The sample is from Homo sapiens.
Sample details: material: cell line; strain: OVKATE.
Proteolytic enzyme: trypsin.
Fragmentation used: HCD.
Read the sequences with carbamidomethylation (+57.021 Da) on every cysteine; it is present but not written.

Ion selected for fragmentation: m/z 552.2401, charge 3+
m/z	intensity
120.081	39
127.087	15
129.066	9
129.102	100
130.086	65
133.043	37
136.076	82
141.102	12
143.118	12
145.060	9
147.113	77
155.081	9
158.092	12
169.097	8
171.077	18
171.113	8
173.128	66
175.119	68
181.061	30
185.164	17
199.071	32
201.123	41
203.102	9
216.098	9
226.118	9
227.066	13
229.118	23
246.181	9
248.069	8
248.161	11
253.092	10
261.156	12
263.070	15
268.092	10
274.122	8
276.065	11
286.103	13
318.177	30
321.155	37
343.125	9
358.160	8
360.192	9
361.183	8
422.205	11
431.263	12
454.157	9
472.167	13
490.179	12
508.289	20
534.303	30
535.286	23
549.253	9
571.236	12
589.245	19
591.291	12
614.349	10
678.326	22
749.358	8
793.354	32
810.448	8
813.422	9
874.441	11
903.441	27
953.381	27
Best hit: SGSEEVLCDSCIGNK [firm]
Modified residues: only the fixed ones
Theoretical neutral mass: 1653.6974 Da
Error: +0.6 ppm
Share of listed intensity explained: 37%
Backbone bonds with an ion: 11 of 14
Organism: Homo sapiens
Neutral mass: 1653.698 Da
Assigned peaks: 129.102 -> y1-H2O, 130.086 -> y1-NH3, 133.043 -> imm C(cam), 145.060 -> b2, 147.113 -> y1, 261.156 -> y2, 318.177 -> y3, 343.125 -> b4-H2O, 358.160 -> internal EEV, 431.263 -> y4, 472.167 -> b5-H2O, 490.179 -> b5, 571.236 -> b6-H2O, 589.245 -> b6, 591.291 -> y5, 678.326 -> y6, 793.354 -> y7, 953.381 -> y8